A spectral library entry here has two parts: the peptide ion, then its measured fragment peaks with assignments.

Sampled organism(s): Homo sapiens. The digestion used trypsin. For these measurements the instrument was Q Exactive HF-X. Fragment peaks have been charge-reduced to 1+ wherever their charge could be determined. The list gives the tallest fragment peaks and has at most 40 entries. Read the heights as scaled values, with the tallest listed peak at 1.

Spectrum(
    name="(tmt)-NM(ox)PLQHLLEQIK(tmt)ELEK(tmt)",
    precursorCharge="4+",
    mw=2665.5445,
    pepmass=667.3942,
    m_z=np.array([110.071,120.081,230.170,246.128,248.181,376.276,427.251,447.313,465.787,491.249,505.319,594.382,618.404,637.388,673.391,695.430,701.387,747.448,765.448,829.445,902.506,931.569,938.509,966.503,1015.591,1044.654,1104.706,1163.727,1191.723,1217.787,1304.806,1345.849,1432.853,1474.892,1587.976,1701.059,1838.120,1844.109,2000.233,2602.559]),
    intensity=np.array([0.937,0.129,0.416,0.115,0.109,0.295,0.121,0.188,0.236,0.343,0.113,0.155,0.107,0.147,0.141,0.238,0.200,0.097,0.418,0.312,0.309,0.573,0.211,0.305,0.108,0.312,0.215,0.174,0.465,0.221,0.159,0.228,0.124,0.602,1.000,0.536,0.273,0.226,0.345,0.152]),
    assignment=["immonium H","","cleaved tag","","","y1","b2-CH4SO","","","b2","y2","","y3","b4-CH4SO","a4","","b4","y4","b5-CH4SO","b5","b6-CH4SO","","a6","b6","b7-CH4SO","","y5","","","y6","","y7","","y8","y9","y10","y11","","",""]
)
Match confidence: 99%